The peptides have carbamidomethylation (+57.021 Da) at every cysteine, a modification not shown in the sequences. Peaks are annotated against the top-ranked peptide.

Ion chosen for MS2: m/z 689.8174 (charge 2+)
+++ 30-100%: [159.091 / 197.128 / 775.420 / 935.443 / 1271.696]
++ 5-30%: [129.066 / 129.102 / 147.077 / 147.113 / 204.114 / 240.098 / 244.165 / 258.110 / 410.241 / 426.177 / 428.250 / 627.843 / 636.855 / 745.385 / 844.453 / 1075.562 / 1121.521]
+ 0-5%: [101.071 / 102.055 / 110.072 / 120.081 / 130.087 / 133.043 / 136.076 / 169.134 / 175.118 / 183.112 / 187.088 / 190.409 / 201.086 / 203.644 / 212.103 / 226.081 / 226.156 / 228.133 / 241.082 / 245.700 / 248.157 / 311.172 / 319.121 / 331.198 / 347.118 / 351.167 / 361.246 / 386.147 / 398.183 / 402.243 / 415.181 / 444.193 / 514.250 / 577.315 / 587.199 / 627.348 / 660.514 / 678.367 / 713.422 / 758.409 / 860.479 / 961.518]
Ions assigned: 147.11 (y1), 248.16 (y2), 361.25 (y3), 577.32 (y5), 678.37 (y6), 775.42 (y7), 935.44 (y8), 1121.52 (y9), 258.11 (b2), 444.19 (b3), 129.10 (y1-H2O), 130.09 (y1-NH3), 240.10 (b2-H2O), 241.08 (b2-NH3), 426.18 (b3-H2O), 587.20 (b4-NH3), 102.06 (a1), 319.12 (internal WC-CO), 347.12 (internal WC), 415.18 (internal PTSE), 101.07 (imm Q), 133.04 (imm C(cam)), 159.09 (imm W)
Peptide call: EQWCPTSELTK, high, 99%
Modifications: only the fixed ones
Elemental formula: C59H91N15O21S
Error: -2.3 ppm
Intensity explained: 48%
Bonds covered: 8 of 10
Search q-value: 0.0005
From protein: Transcriptional cofactor Bfc (Bfc, Q9W0I5)
Residues: 165-175
Residues the ladder does not order: E1-Q2, S7-E8

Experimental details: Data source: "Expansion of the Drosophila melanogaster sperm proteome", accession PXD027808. Sampled organism(s): Drosophila melanogaster. Sample conditions: strain: w1118; material: sperm from seminal vesicles; time: 7 days old; medium: cornmeal medium. The sample was digested using trypsin. The data come from Q Exactive.